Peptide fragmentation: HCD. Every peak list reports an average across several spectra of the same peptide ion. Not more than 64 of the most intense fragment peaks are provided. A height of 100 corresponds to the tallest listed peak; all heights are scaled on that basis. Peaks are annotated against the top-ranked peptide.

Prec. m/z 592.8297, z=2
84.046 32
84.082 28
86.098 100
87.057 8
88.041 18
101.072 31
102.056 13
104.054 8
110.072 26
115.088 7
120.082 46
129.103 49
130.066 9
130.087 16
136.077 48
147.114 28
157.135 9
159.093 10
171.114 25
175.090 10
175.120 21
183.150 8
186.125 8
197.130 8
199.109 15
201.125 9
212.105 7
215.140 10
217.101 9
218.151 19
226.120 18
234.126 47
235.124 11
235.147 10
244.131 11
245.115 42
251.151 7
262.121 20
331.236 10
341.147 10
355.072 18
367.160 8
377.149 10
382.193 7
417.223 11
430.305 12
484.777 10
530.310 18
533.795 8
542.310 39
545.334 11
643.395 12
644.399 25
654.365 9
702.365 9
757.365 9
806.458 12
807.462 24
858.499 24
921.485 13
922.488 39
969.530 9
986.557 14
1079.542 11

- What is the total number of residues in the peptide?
  11 residues.

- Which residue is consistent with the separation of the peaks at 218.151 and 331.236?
  Gap 113.085: leucine or isoleucine (L/I), residue mass 113.084.

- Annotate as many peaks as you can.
  imm(Q-NH3) at 84.046; imm(K-NH3) at 84.082; imm(L/I) at 86.098; imm(D) at 88.041; imm(Q) at 101.072; y1-H2O at 129.103; y1-NH3 at 130.087; y1 at 147.114; a2 at 171.114; b2 at 199.109; y2-NH3 at 201.125; y2 at 218.151; y3 at 331.236; int PQD at 341.147; y4 at 430.305; y9-H2O²⁺ at 484.777; y10-NH3²⁺ at 533.795; y10²⁺ at 542.310; y5 at 545.334; y6 at 644.399; y8 at 858.499; y9-NH3 at 969.530; y9 at 986.557

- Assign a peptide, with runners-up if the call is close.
  TPQDVVDVLAK
Posterior probability: 99%
Alternatives: nothing close

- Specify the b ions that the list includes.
  b2.

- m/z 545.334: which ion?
  That peak, m/z 545.334, is y5: the last 5 residues (DVLAK), charge 1+.

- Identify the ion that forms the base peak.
  That's imm(L/I) at m/z 86.098, in other words the immonium ion of leucine or isoleucine.